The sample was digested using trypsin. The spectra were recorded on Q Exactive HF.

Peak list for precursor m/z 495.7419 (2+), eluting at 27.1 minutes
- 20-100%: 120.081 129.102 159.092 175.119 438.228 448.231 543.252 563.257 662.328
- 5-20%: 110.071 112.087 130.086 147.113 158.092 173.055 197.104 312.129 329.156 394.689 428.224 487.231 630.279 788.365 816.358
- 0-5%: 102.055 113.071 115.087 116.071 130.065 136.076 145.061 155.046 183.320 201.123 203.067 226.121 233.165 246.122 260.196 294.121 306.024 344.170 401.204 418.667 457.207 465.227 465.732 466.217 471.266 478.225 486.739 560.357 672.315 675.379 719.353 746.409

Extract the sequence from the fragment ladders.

Precursor: m/z 495.7419; charge: 2+; neutral mass: 989.469 Da.

Starting from water plus a proton (19.018), the y series reads from the C-terminus:
y1 175.119: +156.101 = R
y3 448.231: +273.112 = possibly C(+57.02) + L/I, or S + W
y4 563.257: +115.026 = D
y5 662.328: +99.071 = V
From the end of the y ladder to the whole peptide (MH+): 328.15 = a gap of unknown composition

b series (read from the N-terminus; start 1.007, a proton):
b2 173.055: +172.048 = possibly D + G
b3 329.156: +156.101 = R
b4 428.224: +99.068 = V
b5 543.252: +115.028 = D
b6 630.279: +87.027 = S
b7 816.358: +186.079 = W
Difference between MH+ less water and the last b ion: 156.11 = R

Reading, N- to C-terminus: {172.048}RVDSWR (unresolved stretches are given as masses).

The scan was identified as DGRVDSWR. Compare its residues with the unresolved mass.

- DG: calculated 172.048, observed 172.048
Whole peptide: calculated 989.468 Da, measured 989.469.

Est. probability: 0.99
Peaks accounted for:
112.087: R-NH3 immonium
145.061: a2
155.046: b2-H2O
158.092: y1-NH3
159.092: W immonium
173.055: b2
175.119: y1
203.067: int DS
312.129: b3-NH3
329.156: b3
344.170: y2-NH3
401.204: y6-NH3^2
428.224: b4
438.228: y7^2
448.231: y3
486.739: precursor-H2O^2
487.231: precursor-NH3^2
543.252: b5
563.257: y4
630.279: b6
662.328: y5
788.365: a7
816.358: b7